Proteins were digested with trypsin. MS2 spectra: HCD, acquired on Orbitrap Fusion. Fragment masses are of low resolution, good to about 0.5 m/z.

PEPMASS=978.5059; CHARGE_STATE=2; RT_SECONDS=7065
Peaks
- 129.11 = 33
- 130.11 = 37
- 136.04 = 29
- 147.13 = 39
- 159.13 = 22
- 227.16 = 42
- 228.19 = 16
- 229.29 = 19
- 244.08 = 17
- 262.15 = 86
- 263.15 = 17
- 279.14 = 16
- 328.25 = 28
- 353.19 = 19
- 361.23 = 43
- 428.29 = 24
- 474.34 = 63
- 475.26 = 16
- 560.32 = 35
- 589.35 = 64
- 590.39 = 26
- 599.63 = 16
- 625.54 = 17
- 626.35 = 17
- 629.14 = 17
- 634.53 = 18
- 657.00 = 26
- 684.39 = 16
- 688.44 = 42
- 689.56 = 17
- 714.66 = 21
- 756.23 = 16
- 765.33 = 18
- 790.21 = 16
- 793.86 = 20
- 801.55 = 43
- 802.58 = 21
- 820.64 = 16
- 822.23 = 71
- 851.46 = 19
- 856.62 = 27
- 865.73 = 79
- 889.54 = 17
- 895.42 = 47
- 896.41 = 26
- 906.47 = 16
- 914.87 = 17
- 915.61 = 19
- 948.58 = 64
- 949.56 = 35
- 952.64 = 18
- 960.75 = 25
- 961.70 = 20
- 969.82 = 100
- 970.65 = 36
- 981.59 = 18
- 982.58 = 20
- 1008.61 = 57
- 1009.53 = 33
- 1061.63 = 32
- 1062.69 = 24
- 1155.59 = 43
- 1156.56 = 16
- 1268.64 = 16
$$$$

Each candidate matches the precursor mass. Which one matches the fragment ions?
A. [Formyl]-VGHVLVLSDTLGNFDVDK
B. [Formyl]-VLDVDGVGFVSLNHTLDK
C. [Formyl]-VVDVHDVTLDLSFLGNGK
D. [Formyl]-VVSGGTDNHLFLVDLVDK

[Formyl]-VVSGGTDNHLFLVDLVDK, labeled D. Totals of matched b and y ions: 7 for A, 3 for B, 6 for C and 25 for D.

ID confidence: strong, 85%
Fragment annotation: 129.11 is y1-H2O; 130.11 is y1-NH3; 147.13 is y1; 227.16 is b2; 244.08 is y2-H2O; 262.15 is y2; 353.19 is b4-H2O; 361.23 is y3; 428.29 is b5; 474.34 is y4; 475.26 is y4 iso1; 589.35 is y5; 590.39 is y5 iso1; 657.00 is y11 2+; 684.39 is b13 2+; 688.44 is y6; 689.56 is y6 iso1; 714.66 is y12 2+; 801.55 is y7; 802.58 is y7 iso1; 822.23 is y15 2+; 856.62 is y16-H2O 2+; 865.73 is y16 2+; 895.42 is b9; 896.41 is b9 iso1; 948.58 is y8; 949.56 is y8 iso1; 969.82 is p-H2O 2+; 1008.61 is b10; 1009.53 is b10 iso1; 1061.63 is y9; 1062.69 is y9 iso1; 1155.59 is b11; 1156.56 is b11 iso1; 1268.64 is b12